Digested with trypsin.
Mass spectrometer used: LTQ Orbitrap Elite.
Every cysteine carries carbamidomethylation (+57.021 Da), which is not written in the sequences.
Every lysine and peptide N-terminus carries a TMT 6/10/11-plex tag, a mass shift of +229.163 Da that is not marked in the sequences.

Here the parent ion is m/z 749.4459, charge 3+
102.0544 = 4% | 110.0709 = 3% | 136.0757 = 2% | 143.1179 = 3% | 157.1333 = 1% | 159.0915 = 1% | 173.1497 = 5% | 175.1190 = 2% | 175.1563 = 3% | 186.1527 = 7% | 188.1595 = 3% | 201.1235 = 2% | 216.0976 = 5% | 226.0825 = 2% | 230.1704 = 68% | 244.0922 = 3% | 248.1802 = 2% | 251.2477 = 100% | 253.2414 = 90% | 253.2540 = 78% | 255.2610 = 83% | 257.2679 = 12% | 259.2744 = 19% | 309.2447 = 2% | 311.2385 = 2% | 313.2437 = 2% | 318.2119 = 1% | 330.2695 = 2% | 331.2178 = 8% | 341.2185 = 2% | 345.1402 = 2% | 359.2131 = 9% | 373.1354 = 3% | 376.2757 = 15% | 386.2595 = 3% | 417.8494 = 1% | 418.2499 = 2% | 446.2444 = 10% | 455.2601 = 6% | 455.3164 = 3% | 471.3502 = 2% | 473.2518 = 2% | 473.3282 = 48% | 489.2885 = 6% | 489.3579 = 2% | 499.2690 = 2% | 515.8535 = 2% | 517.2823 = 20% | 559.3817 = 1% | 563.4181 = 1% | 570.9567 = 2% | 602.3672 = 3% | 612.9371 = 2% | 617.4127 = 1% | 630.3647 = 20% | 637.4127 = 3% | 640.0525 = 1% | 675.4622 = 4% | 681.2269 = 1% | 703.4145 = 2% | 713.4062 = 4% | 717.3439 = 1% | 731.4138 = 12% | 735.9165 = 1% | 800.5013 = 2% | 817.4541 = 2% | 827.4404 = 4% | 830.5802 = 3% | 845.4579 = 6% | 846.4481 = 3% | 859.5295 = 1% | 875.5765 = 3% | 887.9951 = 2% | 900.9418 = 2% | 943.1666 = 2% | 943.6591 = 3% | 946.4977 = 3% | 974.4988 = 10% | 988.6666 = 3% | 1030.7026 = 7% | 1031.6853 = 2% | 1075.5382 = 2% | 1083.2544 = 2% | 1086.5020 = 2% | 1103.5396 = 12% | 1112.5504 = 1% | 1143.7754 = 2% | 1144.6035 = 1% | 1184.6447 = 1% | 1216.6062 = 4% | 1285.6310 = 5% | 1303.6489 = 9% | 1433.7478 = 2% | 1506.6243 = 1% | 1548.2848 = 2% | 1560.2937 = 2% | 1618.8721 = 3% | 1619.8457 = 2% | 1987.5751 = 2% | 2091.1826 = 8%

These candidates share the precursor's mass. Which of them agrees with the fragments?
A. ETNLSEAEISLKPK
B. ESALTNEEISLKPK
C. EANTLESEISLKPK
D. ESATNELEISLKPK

ESALTNEEISLKPK, option B. Matched b and y ions per candidate: 12 for A, 16 for B, 12 for C and 14 for D.

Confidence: confident, 99%
Marked peaks:
- 102.0544: imm. E
- 230.1704: intact tag
- 331.2178: a1
- 345.1402: internal TNE
- 359.2131: b1
- 373.1354: internal NEE
- 376.2757: y1
- 418.2499: a2
- 446.2444: b2
- 455.3164: y2-H2O
- 473.3282: y2
- 489.2885: a3
- 499.2690: b3-H2O
- 515.8535: y5++
- 517.2823: b3
- 602.3672: a4
- 630.3647: b4
- 703.4145: a5
- 713.4062: b5-H2O
- 731.4138: b5
- 827.4404: b6-H2O
- 830.5802: y3
- 845.4579: b6
- 943.6591: y4
- 946.4977: a7
- 974.4988: b7
- 1030.7026: y5
- 1086.5020: b8-NH3
- 1103.5396: b8
- 1143.7754: y6
- 1285.6310: b10-H2O
- 1303.6489: b10